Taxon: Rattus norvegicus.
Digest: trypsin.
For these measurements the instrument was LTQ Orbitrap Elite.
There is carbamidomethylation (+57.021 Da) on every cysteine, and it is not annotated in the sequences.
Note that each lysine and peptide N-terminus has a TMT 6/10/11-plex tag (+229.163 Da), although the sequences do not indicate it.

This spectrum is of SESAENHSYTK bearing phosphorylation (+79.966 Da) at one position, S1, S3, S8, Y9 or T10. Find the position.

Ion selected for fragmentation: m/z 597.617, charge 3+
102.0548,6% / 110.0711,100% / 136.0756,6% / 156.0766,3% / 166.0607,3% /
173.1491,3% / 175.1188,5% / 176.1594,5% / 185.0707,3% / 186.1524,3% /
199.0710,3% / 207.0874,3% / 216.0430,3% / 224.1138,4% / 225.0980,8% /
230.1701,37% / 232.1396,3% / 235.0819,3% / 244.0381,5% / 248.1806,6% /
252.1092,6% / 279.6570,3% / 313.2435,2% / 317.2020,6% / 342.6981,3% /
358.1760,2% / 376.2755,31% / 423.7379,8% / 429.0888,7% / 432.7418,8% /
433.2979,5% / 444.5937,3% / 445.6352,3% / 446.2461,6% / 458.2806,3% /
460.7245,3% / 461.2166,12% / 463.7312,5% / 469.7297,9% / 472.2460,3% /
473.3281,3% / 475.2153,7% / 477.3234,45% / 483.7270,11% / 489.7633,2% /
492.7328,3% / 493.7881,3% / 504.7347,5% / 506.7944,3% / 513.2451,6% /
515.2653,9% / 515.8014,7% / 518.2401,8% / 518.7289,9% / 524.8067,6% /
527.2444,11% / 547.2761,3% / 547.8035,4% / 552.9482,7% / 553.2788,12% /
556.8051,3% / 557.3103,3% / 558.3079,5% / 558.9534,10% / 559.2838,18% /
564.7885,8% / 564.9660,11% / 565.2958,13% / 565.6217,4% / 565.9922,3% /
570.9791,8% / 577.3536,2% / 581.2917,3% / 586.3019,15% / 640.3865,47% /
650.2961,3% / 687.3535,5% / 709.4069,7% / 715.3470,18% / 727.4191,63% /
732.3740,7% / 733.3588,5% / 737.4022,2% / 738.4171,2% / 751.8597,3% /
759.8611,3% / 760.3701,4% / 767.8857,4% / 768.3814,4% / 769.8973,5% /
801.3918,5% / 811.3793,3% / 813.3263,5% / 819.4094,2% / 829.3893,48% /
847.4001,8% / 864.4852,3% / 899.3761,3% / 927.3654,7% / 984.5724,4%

The modified site is S3, giving SES[Phospho]AENHSYTK. On the basis of b1+ at 317.2020 and b2+ at 446.2461, the site that fits is S3, not S1. Checked against y5++ at 432.7418, y4+ at 727.4191 and b6+ at 927.3654: S3 fits, no fit for S8. Putting the modification on S3 matches y5++ at 432.7418, y3+ at 640.3865 and y4+ at 727.4191; putting it on Y9 does not.

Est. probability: 0.99
Fragment matches: 102.0548 immonium E; 110.0711 immonium H; 136.0756 immonium Y; 207.0874 int HS-H2O; 224.1138 int NH-CO; 225.0980 int HS; 230.1701 cleaved tag; 252.1092 int NH; 317.2020 b1+; 376.2755 y1+; 423.7379 y5-H2O++; 432.7418 y5++; 446.2461 b2+; 477.3234 y2+; 483.7270 b7-H3PO4++; 489.7633 y6++; 515.2653 b3-H3PO4+; 527.2444 b8-H3PO4++; 581.2917 y8-NH3++; 586.3019 b4-H3PO4+; 640.3865 y3+; 709.4069 y4-H2O+; 715.3470 b5-H3PO4+; 727.4191 y4+; 813.3263 b5+; 829.3893 b6-H3PO4+; 864.4852 y5+; 899.3761 a6+; 927.3654 b6+